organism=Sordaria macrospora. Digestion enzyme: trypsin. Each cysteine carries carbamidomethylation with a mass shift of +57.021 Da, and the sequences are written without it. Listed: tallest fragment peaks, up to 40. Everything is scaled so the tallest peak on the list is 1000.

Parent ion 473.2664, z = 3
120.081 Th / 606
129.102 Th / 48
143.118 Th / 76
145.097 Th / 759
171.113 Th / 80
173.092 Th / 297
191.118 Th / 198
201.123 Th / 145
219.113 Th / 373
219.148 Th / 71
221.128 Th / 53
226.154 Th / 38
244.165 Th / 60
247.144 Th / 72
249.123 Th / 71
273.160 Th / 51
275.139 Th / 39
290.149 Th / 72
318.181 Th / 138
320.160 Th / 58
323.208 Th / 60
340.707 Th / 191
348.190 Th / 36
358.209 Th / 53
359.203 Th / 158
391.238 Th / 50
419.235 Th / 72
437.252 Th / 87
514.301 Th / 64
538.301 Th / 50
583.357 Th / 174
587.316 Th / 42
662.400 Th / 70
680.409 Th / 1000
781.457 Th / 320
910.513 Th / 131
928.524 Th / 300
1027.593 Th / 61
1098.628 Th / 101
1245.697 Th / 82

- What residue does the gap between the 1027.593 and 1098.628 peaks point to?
  Peak-to-peak difference 71.035; matches alanine (A), residue mass 71.037.

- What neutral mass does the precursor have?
  1416.777 Da. Working: subtract the proton mass 1.00728 from the m/z, then multiply by 3.

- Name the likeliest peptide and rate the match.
  TAFAVFTPPKNPK
Estimated probability: 0.99

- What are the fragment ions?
  120.081 = immonium F, 129.102 = y1-18, 143.118 = internal AV-28, 145.097 = a2, 171.113 = internal AV, 173.092 = b2, 191.118 = internal AF-28, 219.113 = internal AF, 219.148 = internal VF-28, 221.128 = internal FT-28, 226.154 = y2-18, 244.165 = y2, 247.144 = internal VF, 249.123 = internal FT, 290.149 = internal AFA, 318.181 = internal FAV, 320.160 = b3, 323.208 = internal PPK, 340.707 = y6^2+, 348.190 = internal VFT, 358.209 = y3, 437.252 = internal PPKN, 514.301 = y9^2+, 583.357 = y5, 680.409 = y6, 781.457 = y7, 910.513 = y8-18, 928.524 = y8, 1027.593 = y9, 1098.628 = y10, 1245.697 = y11

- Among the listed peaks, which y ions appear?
  y2, y3, y5, y6, y7, y8, y9, y10 and y11.

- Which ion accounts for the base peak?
  What appears at m/z 680.409 is y6, namely the last 6 residues (PPKNPK), charge 1+.

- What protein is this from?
  Mitochondrial ribosomal protein (SMACR_02212, A0A8S8ZRM3), residues 135 to 147.

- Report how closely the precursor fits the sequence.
  The error is +0.6 ppm, given a calculated m/z of 473.2661.